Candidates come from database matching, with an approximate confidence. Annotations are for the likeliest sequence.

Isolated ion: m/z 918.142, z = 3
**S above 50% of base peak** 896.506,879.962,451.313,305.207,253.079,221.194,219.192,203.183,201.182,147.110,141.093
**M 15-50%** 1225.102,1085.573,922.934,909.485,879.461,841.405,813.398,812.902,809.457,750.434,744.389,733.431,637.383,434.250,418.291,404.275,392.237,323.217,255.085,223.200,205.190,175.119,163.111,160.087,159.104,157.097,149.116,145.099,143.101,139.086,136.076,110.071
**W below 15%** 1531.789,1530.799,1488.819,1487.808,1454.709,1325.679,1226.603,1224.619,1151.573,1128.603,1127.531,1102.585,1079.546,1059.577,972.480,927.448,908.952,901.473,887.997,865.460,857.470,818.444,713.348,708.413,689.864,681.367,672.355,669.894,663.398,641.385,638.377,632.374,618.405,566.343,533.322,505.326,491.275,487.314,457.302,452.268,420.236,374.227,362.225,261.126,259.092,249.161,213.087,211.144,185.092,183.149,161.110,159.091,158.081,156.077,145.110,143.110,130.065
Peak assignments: 136.076 imm Y; 305.207 intact tag; 418.291 b1; 451.313 y1; 566.343 y2; 637.383 y3; 681.367 b9-NH3 2+; 689.864 b9 2+; 708.413 y4; 733.431 b4-NH3; 750.434 b4; 809.457 y5; 812.902 b11 2+; 813.398 b11 2+ isotope; 841.405 b12 2+; 865.460 b5; 922.934 b13 2+; 972.480 b14 2+; 1128.603 y8; 1151.573 b18 2+; 1226.603 y9-NH3
Peptide: (+304.21)-LFNADRLEDMDGYVTAADK(+304.21), high, 99%
Mods: an iTRAQ 8-plex tag on the N-terminus and an iTRAQ 8-plex tag on K19 | Formula: C106[13C]14H190N30[15N]2O39S | Calculated mass: 2751.3999 Da | Share of listed intensity explained: 24% | Backbone bonds with an ion: 12 of 18 | Neutral mass: 2751.404 Da | Order taken from the database: F2-A4, R6-D9, M10-D11

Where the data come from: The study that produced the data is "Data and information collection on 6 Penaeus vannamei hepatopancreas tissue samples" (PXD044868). The biological material was derived from Penaeus vannamei. Recorded for this sample: material: hepatopancreas; treatment: white spot syndrome virus infection; time: 12 h post infection. Enzyme used for proteolysis: trypsin. Spectra were acquired on Q Exactive HF.